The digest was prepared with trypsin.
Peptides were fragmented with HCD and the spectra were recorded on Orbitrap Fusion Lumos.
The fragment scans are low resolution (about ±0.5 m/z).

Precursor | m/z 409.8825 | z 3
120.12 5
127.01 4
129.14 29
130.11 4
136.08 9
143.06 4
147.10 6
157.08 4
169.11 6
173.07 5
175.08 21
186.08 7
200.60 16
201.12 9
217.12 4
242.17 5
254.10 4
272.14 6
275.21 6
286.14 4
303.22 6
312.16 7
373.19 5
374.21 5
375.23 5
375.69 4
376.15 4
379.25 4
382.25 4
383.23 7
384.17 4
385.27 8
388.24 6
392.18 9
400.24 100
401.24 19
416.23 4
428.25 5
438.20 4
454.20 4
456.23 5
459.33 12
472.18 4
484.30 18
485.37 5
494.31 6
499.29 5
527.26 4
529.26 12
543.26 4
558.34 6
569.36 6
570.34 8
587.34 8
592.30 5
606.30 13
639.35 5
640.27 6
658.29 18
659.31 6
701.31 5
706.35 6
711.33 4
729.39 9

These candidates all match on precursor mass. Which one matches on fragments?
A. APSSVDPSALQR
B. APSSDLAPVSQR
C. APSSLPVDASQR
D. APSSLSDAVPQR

Answer: D
The counts of b and y ions that match are 4 for A, 4 for B, 4 for C and 12 for D.

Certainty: 99%
Interpreted peaks:
400.24  y(3)
175.08  y(1)
401.24  y(3) 13C
658.29  b(7)
200.60  y(3)^2+
729.39  b(8)
570.34  y(5)
383.23  y(3)-17
169.11  b(2)
659.31  b(7) 13C
303.22  y(2)
499.29  y(4)
456.23  b(5)
382.25  y(3)-18
543.26  b(6)
438.20  b(5)-18
157.08  y(1)-18